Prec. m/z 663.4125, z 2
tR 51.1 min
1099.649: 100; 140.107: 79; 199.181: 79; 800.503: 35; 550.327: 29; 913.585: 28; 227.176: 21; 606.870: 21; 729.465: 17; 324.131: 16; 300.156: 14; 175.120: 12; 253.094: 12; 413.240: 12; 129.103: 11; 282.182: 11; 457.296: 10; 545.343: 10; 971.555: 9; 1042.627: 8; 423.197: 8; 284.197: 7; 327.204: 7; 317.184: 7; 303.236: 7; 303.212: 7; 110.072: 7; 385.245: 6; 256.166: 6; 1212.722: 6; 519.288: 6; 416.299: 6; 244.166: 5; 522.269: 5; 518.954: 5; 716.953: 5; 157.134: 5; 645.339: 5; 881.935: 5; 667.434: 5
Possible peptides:
#1 LIGELAK[Propionyl]EIRK (prob. 0.90)
Mods: propionylation on K7
Calculated mass: 1324.8078 Da
Precursor mass error: +2.0 ppm
Matched intensity: 66%
Bond coverage: 9 of 10
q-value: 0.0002
Protein: Protein S100-A13 (S100A13, Q99584)
Position in protein: 79-89
Precursor neutral mass: 1324.810 Da
Residues the ladder does not order: R10-K11
Assigned peaks: y1-H2O (129.103) | a2 (199.181) | b2 (227.176) | int. AK[Propionyl] (256.166) | b3 (284.197) | int. IGE (300.156) | y2 (303.212) | a4 (385.245) | b4 (413.240) | y3 (416.299) | y7(2+) (457.296) | y4 (545.343) | y9(2+) (550.327) | y10(2+) (606.870) | y5 (729.465) | y6 (800.503) | y7 (913.585) | y8 (1042.627) | y9 (1099.649)

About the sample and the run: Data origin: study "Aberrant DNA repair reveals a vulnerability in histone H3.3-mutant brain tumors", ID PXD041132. The biological material was derived from Homo sapiens. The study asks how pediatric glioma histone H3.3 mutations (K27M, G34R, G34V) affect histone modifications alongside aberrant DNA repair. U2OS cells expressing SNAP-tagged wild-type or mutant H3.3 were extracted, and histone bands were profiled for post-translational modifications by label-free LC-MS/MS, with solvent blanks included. Conditions of this sample: strain: U2OS; material: cells (histone gel bands from total extract). The proteins had been digested by trypsin. Data were collected with HCD fragmentation on Q Exactive HF.